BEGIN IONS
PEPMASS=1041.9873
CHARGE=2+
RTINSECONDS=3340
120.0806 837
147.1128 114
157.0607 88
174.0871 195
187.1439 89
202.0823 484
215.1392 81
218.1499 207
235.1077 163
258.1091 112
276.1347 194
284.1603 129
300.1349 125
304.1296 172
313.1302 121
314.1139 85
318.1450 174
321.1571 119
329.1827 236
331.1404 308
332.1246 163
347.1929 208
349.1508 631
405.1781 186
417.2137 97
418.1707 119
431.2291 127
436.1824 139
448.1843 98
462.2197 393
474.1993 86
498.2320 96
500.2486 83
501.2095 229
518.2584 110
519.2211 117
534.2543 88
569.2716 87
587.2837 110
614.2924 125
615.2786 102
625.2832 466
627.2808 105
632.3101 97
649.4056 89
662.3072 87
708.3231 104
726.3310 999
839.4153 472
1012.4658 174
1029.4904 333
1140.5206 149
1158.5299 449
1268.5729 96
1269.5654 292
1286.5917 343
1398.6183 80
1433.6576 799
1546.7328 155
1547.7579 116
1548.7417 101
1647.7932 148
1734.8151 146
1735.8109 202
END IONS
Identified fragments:
immonium F 120.08
y1 147.11
a2 174.09
int(TL-CO) 187.14
b2 202.08
int(TL) 215.14
y2 218.15
int(SF) 235.11
int(QE) 258.11
int(FQ) 276.13
a3 321.16
y3-H2O 329.18
b3-H2O 331.14
b3-NH3 332.12
y3 347.19
b3 349.15
int(FQE) 405.18
b4-H2O 418.17
b4 436.18
int(QEW(kyn)) 448.18
y4 462.22
int(LFQE) 518.26
b5-H2O 519.22
int(EW(kyn)LT) 534.25
y5 625.28
b6-H2O 632.31
y6-H2O 708.32
y6 726.33
y7 839.42
y8-NH3 1012.47
y8 1029.49
y9-H2O 1140.52
y9 1158.53
y10-H2O 1268.57
y10-NH3 1269.57
y10 1286.59
y11 1433.66
y12 1546.73
y13 1647.79
y14 1734.82
y14 isotope 1735.81
Top candidate: NSFSTLFQEW(kyn)LTYDEAK [very likely]
Formula: C95H135N21O32
Calculated monoisotopic mass: 2081.9582 Da
Matched intensity: 81%
Bond coverage: 15 of 16
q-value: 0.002
Precursor neutral mass: 2081.960 Da
Residues whose order the peaks leave open: N1-S2

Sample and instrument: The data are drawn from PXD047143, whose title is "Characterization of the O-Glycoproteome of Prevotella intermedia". Origin (species): Prevotella intermedia ATCC 25611 = DSM 20706. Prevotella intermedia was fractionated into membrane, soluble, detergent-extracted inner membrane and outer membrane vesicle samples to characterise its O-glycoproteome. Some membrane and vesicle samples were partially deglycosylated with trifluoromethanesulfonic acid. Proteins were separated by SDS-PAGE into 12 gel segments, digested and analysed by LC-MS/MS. Sample details: strain: ATCC 25611. The protein sample was treated with trypsin for digestion. The mass spectrometer was Orbitrap Fusion Lumos.